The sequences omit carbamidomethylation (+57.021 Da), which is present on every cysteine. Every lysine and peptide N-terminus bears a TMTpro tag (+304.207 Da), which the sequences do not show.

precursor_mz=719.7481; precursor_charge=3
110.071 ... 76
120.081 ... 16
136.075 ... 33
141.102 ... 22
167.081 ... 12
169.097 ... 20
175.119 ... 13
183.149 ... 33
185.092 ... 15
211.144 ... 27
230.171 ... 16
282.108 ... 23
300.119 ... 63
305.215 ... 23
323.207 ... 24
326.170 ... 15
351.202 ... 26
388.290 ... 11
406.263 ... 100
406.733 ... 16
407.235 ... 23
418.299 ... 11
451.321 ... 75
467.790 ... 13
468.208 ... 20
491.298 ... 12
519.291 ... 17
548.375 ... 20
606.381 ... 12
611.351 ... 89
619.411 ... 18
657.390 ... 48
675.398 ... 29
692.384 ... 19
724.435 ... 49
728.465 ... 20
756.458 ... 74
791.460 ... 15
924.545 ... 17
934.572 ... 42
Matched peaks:
* 451.321 = y1
* 611.351 = y2
* 724.435 = y3
* 934.572 = y5
* 467.790 = y5^2
* 406.263 = b1
* 657.390 = b4
* 756.458 = b5
* 924.545 = b7
* 692.384 = y10-18^2
* 728.465 = a5
* 141.102 = PA-28 internal
* 167.081 = PS-18 internal
* 169.097 = PA internal
* 183.149 = PL-28 internal
* 185.092 = PS internal
* 211.144 = PL internal
* 282.108 = PSD-18 internal
* 300.119 = PSD internal
* 326.170 = DPL internal
* 351.202 = PPGV internal
* 468.208 = PAPSD internal
* 519.291 = PPGVPA internal
* 305.215 = whole tag
Proposed peptide: TPPGVPAPSDPLLCK (0.99)
Elemental formula: C85[13C]14H163N19[15N]4O27S
Theoretical neutral mass: 2156.2161 Da
Precursor mass error: +3.0 ppm
Bonds covered: 8 of 14
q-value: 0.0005
Species: Homo sapiens
Order taken from the database: P2-G4, P6-A7, P8-D10, P11-L12

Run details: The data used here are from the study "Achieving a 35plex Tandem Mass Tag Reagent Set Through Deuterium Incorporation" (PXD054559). The sample analysed here came from Homo sapiens. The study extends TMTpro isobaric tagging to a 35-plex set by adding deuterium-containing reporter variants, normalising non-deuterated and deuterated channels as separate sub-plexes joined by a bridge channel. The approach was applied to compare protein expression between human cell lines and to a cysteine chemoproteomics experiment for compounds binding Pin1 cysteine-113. Experimental condition: material: cells. The digesting enzyme was trypsin. The method of fragmentation was HCD.